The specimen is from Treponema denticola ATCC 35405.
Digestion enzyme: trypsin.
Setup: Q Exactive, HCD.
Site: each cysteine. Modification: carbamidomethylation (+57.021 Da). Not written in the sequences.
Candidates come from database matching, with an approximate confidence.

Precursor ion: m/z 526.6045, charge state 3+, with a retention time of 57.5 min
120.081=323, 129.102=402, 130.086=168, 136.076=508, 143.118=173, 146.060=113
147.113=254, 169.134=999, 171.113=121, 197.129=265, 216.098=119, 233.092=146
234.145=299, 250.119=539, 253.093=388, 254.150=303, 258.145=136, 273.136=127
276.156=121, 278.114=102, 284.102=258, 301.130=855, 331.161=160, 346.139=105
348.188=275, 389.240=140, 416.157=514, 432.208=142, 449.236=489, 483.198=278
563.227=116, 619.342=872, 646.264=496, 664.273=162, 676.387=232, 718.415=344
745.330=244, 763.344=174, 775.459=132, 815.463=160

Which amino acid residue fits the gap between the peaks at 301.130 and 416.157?
The residue mass of aspartate (D) is 115.027, which matches the gap of 115.027.

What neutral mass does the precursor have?
Neutral mass: 1576.792 Da; formula: (m/z − 1.00728) × 3.

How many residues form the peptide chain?
The peptide has 14 residues.

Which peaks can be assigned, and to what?
147.11 -> y1+ +K; 234.15 -> y2+ +S; 348.19 -> y3+ +N; 449.24 -> y4+ +T; 619.34 -> y6+ +GI; 718.42 -> y7+ +V; 815.46 -> y8+ +P; 301.13 -> b2+ +YH; 416.16 -> b3+ +D; 563.23 -> b4+ +F; 664.27 -> b5+ +T; 763.34 -> b6+ +V; 129.10 -> y1-H2O+; 130.09 -> y1-NH3+; 331.16 -> y3-NH3+; 432.21 -> y4-NH3+; 646.26 -> b5-H2O+; 745.33 -> b6-H2O+; 273.14 -> a2+; 143.12 -> int(GI-CO); 169.13 -> int(VP-CO); 171.11 -> int(GI); 197.13 -> int(VP); 216.10 -> int(TN); 253.09 -> int(HD); 254.15 -> int(PVG); 120.08 -> imm(F); 136.08 -> imm(Y)

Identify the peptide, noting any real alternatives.
YHDFTVPVGITNSK, 0.99